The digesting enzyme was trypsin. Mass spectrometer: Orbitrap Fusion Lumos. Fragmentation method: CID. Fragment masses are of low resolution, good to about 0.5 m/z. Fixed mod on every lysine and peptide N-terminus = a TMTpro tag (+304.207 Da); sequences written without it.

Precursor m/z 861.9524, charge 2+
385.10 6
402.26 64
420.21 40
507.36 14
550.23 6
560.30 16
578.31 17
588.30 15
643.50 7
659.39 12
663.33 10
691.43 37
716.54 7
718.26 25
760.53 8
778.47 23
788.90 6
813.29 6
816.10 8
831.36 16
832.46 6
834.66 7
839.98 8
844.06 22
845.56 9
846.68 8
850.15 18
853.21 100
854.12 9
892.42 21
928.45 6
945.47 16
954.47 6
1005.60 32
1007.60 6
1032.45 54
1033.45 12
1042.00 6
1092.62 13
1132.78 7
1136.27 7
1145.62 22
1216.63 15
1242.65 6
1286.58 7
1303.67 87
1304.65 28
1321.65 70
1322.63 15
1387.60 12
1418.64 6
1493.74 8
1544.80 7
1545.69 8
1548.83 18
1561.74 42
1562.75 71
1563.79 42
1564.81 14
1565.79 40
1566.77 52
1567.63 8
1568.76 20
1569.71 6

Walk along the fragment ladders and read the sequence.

Taking the precursor at m/z 861.9524 with its charge of 2+, we get a neutral mass of 1721.890 Da.

With water plus a proton (19.018) as the starting point, the y ladder from the C-terminus reads:
y 402.26: +383.24 = a stretch of undetermined residues
y 718.26: +316.00 = a stretch of undetermined residues
y 831.36: +113.10 = L/I
y 945.47: +114.11 = N
y 1032.45: +86.98 = S
y 1145.62: +113.17 = L/I
y 1216.63: +71.01 = A
y 1303.67: +87.04 = S
From the last y ion to the whole peptide (MH+): 419.23 = D with the terminal +304.21

For the b series, read from the N-terminus and start from a proton (1.007):
b1 420.21: +419.20 = D with the terminal +304.21
b2 507.36: +87.15 = S
b3 578.31: +70.95 = A
b4 691.43: +113.12 = L/I
b5 778.47: +87.04 = S
b6 892.42: +113.95 = N
b7 1005.60: +113.18 = L/I
b8 1092.62: +87.02 = S
b10 1321.65: +229.03 = maybe D + N, or Q + T; order not shown
b12 1548.83: +227.18 = maybe A + R, or L/I + N, or Q + V; order not shown
Step from the last b ion to MH+ less water: 156.06 = R

Sequence with mass gaps: DSALSNLS[gap 229.03][gap 227.18]R. Any L could be I.

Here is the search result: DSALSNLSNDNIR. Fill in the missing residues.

229.03: ND, 229.070 by calculation
227.18: NI, 227.127 by calculation
Whole peptide: calculated 1721.887 Da, measured 1721.890.

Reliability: confident
Peak assignments: [(402.26, "y3"), (420.21, "b1"), (507.36, "b2"), (550.23, "a3"), (560.30, "b3-H2O"), (578.31, "b3"), (643.50, "y12-H2O++"), (663.33, "a4"), (691.43, "b4"), (718.26, "y6"), (760.53, "b5-H2O"), (778.47, "b5"), (813.29, "y7-H2O"), (831.36, "y7"), (832.46, "y7 isotope"), (853.21, "precursor-H2O++"), (892.42, "b6"), (928.45, "y8-NH3"), (945.47, "y8"), (1005.60, "b7"), (1032.45, "y9"), (1033.45, "y9 isotope"), (1092.62, "b8"), (1145.62, "y10"), (1216.63, "y11"), (1286.58, "y12-NH3"), (1303.67, "y12"), (1321.65, "b10"), (1322.63, "b10 isotope"), (1418.64, "b11-NH3"), (1548.83, "b12")]